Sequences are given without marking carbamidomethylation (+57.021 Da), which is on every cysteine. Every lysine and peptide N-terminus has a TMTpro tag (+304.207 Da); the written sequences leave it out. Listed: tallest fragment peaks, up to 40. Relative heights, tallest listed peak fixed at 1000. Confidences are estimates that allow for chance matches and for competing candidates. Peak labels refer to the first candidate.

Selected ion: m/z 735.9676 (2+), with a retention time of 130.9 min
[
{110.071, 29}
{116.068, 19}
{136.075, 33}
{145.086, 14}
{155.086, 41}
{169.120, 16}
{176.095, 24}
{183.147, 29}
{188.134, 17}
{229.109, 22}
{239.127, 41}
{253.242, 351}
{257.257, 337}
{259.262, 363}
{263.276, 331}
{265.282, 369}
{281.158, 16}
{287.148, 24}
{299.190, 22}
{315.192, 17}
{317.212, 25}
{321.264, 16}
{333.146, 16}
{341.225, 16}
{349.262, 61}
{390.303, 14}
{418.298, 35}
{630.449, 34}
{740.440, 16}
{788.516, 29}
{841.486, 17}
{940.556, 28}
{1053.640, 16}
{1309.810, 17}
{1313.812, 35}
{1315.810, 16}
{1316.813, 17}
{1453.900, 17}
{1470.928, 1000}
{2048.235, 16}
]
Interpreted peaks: 740.440 y7; 841.486 y8 +T; 940.556 y9 +V; 1053.640 y10 +L; 418.298 b1 +L; 630.449 b3 +LV; 788.516 b5 +TG; 390.303 a1; 1470.928 precursor
Candidate: LLVTGPLALNR, 85%
Calculated monoisotopic mass: 1469.9254 Da | Share of listed intensity explained: 33% | Bonds covered: 5 of 10 | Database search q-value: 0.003 | Precursor neutral mass: 1469.921 Da | Specificity: one end was not made by the enzyme

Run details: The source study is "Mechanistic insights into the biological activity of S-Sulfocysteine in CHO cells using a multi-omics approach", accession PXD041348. Organism(s): Cricetulus griseus. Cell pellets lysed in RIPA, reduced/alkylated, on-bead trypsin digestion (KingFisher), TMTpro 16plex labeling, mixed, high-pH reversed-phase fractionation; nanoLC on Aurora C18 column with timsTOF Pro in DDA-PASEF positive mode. The protein sample was treated with trypsin for digestion. Acquisition instrument: timsTOF Pro.